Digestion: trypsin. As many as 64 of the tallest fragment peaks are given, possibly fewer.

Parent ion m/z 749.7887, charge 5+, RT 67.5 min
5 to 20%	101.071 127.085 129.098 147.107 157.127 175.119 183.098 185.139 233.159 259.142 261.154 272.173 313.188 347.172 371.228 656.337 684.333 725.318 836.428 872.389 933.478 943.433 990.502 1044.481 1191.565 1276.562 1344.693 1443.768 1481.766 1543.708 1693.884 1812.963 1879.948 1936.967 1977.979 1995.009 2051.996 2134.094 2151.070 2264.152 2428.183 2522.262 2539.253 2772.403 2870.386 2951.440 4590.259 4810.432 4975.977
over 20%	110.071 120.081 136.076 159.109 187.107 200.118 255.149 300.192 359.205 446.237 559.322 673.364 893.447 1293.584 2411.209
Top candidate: SVLAQFLVDAGIRPVSIASYNHLGNNDGYNLSSPR
Certainty: fairly high
Other possibilities: nothing close
Calculated mass: 3743.9020 Da; Mass error: +1.4 ppm; Intensity explained: 55%; Measured neutral mass: 3743.907 Da; Stretches of unproven order: S1-V2, Q5-D9, A10-L23, G24-D27
Identified fragments:
* 175.12 = y1
* 272.17 = y2
* 359.21 = y3
* 446.24 = y4
* 559.32 = y5
* 673.36 = y6
* 836.43 = y7
* 893.45 = y8
* 1293.58 = y12
* 2772.40 = y26
* 187.11 = b2
* 300.19 = b3
* 371.23 = b4
* 255.15 = y2-NH3
* 656.34 = y6-NH3
* 1276.56 = y12-NH3
* 2870.39 = y27-NH3
* 313.19 = internal-LAQ
* 347.17 = internal-AQF
* 101.07 = immonium Q
* 110.07 = immonium H
* 120.08 = immonium F
* 136.08 = immonium Y